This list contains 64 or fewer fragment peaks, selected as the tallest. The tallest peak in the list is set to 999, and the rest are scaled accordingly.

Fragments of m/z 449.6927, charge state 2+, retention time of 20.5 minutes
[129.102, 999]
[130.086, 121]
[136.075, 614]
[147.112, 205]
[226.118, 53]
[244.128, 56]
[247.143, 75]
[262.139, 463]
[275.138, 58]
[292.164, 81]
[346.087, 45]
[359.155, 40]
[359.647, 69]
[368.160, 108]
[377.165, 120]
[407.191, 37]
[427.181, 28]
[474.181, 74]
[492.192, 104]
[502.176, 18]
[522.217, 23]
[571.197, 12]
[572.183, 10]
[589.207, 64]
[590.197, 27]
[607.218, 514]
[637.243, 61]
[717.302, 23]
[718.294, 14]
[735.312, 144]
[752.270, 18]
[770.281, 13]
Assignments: 147.112 y1+ +K | 262.139 y2+ +D | 377.165 y3+ +D | 522.217 b5+ | 637.243 b6+ +D | 752.270 b7+ +D | 129.102 y1-H2O+ | 130.086 y1-NH3+ | 244.128 y2-H2O+ | 359.155 y3-H2O+
Ranked matches:
* TTDFGDDK: 90%
Elemental formula: C37H55N9O17 | Bond coverage: 3 of 7 | Protein: Arginine--tRNA ligase (argS, Q9X5M0) | Location: 288-295 | Organism: Mycolicibacterium smegmatis | Residues whose order the peaks leave open: T1-G5

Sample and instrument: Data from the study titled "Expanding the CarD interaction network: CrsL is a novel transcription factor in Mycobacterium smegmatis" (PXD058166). The sample material stems from Mycolicibacterium smegmatis. Sample details: material: cells; genotype: CarD-FLAG; treatment: anhydrotetracycline induction; dose: 1 ng/mL anhydrotetracycline; time: stationary phase (24 h); medium: Middlebrook 7H9 with 0.2% glycerol and 0.05% Tween 80; extract: anti-FLAG immunoprecipitation eluate. The sample was digested using trypsin. The spectra come from Orbitrap Fusion Lumos, and fragmentation was by HCD.